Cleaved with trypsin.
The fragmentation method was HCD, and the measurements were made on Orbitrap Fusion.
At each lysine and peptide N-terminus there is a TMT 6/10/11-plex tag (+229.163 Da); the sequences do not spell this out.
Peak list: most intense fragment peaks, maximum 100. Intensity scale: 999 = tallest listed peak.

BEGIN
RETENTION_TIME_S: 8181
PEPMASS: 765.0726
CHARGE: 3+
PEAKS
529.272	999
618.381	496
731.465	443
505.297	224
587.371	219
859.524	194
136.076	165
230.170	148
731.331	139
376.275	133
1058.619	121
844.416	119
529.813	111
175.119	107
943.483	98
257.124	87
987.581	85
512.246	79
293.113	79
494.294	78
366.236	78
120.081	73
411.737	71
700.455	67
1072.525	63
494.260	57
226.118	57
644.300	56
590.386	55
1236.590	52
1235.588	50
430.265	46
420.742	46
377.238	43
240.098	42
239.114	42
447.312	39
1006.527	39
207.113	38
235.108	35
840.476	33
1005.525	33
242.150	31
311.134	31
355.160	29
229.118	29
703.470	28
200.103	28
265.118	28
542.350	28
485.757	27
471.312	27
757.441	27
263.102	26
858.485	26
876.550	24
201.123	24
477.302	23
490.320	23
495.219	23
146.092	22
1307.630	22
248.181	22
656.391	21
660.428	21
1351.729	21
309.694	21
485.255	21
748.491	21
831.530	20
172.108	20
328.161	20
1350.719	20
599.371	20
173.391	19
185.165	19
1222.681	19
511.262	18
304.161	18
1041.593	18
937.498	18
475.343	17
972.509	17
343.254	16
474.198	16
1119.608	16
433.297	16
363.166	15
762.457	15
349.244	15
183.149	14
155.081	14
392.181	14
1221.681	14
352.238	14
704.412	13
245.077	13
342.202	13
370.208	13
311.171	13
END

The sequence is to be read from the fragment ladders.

In neutral form, the 3+ precursor at m/z 765.0726 has a mass of 2292.196 Da.

y-ion series, C-terminus onward, starting at 19.018 (water plus a proton):
y1 175.119: +156.101 = R
y2 304.161: +129.042 = E
y4 529.272: +225.111 = a gap that could be P + Q
y5 644.300: +115.028 = D
y6 731.331: +87.031 = S
y7 844.416: +113.085 = L/I
y8 943.483: +99.067 = V
y9 1072.525: +129.042 = E
y10 1235.588: +163.063 = Y
Subtract the last y ion from the whole peptide (MH+): 1057.62 = an open gap

From a start of one proton (1.007), the b ions read from the N-terminal end:
b1 377.238: +376.231 = F with the terminal +229.16
b2 505.297: +128.059 = Q
b3 618.381: +113.084 = L/I
b4 731.465: +113.084 = L/I
b5 859.524: +128.059 = Q
b6 987.581: +128.057 = Q
b7 1058.619: +71.038 = A
b8 1221.681: +163.062 = Y
b9 1350.719: +129.038 = E

That gives FQLLQQAYEVLSD{225.111}ER; these steps do not settle the rest. I and L are not distinguished.

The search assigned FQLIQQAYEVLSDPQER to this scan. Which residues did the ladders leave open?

225.111 = PQ (calculated 225.111)
Its calculated mass is 2292.195 Da, and the precursor gives 2292.196.

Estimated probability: 0.99
Matched peaks:
y1 175.119
y2 304.161
y4 529.272
y5 644.300
y6 731.331
y7 844.416
y8 943.483
y9 1072.525
y10 1235.588
b1 377.238
b2 505.297
b3 618.381
b4 731.465
b5 859.524
b6 987.581
b7 1058.619
b8 1221.681
b9 1350.719
y4-18 511.262
y4-17 512.246
b7-17 1041.593
a1 349.244
a2 477.302
a3 590.386
a4 703.470
a5 831.530
internal QA-28 172.108
internal QA 200.103
internal LS 201.123
internal AY-28 207.113
internal PQ 226.118
internal EV 229.118
internal AY 235.108
internal QL 242.150
internal QQ 257.124
internal YE-28 265.118
internal YE 293.113
internal QQA 328.161
internal EVL 342.202
internal PQE 355.160
internal QAY 363.166
internal IQQ 370.208
internal YEV 392.181
imm. F 120.081
imm. Y 136.076
whole tag 230.170
b8 isotope 1222.681
y10 isotope 1236.590
b9 isotope 1351.729